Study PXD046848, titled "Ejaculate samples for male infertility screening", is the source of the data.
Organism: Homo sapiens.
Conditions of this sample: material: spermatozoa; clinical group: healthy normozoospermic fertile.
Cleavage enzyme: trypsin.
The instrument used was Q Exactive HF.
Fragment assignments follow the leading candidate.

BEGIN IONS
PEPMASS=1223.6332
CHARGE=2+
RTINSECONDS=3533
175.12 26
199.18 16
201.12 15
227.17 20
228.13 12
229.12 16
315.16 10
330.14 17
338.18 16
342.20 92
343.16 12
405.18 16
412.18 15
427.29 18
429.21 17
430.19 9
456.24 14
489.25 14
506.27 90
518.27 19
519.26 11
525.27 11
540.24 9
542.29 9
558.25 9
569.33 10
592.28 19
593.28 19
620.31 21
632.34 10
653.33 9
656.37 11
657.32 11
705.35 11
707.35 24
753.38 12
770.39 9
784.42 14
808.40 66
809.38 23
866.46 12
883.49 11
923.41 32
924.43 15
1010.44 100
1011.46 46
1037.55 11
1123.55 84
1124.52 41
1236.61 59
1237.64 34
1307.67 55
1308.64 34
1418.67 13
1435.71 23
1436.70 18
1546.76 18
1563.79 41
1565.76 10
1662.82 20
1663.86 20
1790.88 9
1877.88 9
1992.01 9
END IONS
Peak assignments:
y1 +R 175.12
y2 +Y 338.18
y4 +PA 506.27
y5 +N 620.31
y6 +S 707.35
y7 +T 808.40
y8 +D 923.41
y9 +S 1010.44
y10 +L 1123.55
y11 +L 1236.61
y12 +A 1307.67
y13 +Q 1435.71
y14 +Q 1563.79
y15 +V 1662.82
y16 +Q 1790.88
y18 +NS 1992.01
b2 +IL 227.17
b3 +D 342.20
b5 +IN 569.33
b6 +S 656.37
b7 +Q 784.42
b8 +V 883.49
y4-NH3 489.25
y13-NH3 1418.67
y14-NH3 1546.76
b8-NH3 866.46
a2 199.18
LS internal 201.12
IN internal 228.13
LD internal 229.12
INS internal 315.16
NSQ internal 330.14
NSQV internal 429.21
DINS internal 430.19
Putative peptide: ILDINSQVQQALLSDTSNPAYR
Match probability: 99%
PTMs: none | Formula: C105H172N30O37 | Calculated mass: 2445.2500 Da | Share of listed intensity explained: 66% | Precursor neutral mass: 2445.252 Da | Stretches of unproven order: P19-A20